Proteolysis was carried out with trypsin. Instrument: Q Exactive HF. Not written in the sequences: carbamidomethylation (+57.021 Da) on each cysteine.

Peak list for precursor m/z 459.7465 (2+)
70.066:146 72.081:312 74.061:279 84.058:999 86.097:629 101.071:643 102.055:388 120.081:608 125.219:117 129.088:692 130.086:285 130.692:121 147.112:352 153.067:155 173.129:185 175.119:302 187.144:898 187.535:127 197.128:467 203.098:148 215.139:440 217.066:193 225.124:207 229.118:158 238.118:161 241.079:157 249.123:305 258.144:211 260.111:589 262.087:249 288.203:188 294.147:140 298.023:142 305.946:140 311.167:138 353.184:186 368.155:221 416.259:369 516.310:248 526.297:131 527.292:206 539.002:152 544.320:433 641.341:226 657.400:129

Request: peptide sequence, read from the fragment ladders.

Precursor at m/z 459.7465 and 2+, hence neutral mass 917.478 Da.

y ions, from the C-terminus, starting at water plus a proton (19.018):
y1 175.119: +156.101 = R
y2 288.203: +113.084 = L/I
y3 416.259: +128.056 = Q
y4 544.320: +128.061 = Q
y5 657.400: +113.080 = L/I
Taking the last y ion from MH+ leaves 261.09 = a gap that fits C(+57.02) + T, or M(+15.99) + N (order open)

Reading, N- to C-terminus: <261.09>LQQLR (unresolved stretches are given as masses). Leu and Ile weigh the same, so both are written L.

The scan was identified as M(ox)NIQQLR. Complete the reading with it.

The gap of 261.09 is M(ox)N, calculated 261.078.
Whole peptide: calculated 917.475 Da, measured 917.478.

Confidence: high
Fragment annotation: 175.119 y(1), 288.203 y(2), 416.259 y(3), 544.320 y(4), 657.400 y(5), 262.087 b(2), 527.292 y(4)-NH3, 86.097 imm. L/I, 101.071 imm. Q